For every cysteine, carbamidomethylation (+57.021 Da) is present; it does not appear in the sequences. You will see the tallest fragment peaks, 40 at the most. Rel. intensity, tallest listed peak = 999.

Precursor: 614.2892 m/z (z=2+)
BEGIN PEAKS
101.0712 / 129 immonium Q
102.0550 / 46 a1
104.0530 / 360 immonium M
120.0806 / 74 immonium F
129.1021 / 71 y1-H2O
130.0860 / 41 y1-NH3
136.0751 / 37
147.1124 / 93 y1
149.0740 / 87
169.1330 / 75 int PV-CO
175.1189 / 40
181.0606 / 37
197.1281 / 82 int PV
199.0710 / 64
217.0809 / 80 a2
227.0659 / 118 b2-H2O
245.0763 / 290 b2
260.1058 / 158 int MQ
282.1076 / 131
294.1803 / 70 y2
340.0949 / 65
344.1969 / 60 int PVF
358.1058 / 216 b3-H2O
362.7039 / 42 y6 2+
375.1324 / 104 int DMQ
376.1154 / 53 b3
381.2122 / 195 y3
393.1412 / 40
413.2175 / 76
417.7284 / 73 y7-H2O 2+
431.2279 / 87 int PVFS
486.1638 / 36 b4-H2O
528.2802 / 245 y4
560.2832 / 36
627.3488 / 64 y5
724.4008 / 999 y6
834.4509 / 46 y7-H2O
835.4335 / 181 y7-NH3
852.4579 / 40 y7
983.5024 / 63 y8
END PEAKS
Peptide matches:
- EDMQPVFSFK [0.99]
Error: -0.3 ppm; Share of listed intensity explained: 87%; Backbone bonds with an ion: 8 of 9

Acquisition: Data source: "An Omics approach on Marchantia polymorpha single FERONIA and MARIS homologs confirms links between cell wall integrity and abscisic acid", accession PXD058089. Sampled organism(s): Marchantia polymorpha. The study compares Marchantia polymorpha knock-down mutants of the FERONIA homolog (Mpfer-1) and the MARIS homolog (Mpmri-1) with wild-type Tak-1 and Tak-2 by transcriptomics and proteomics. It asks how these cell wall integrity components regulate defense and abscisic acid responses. The sample: run type: fraction series; material: thallus with rhizoids; pooled conditions: Tak-1, Tak-2, Mpfer-1, Mpmri-1; extract: strong cation exchange fractionation; fraction: SCX fraction 5. The digestion used trypsin. For these measurements the instrument was Q Exactive Plus and fragmentation was done by HCD.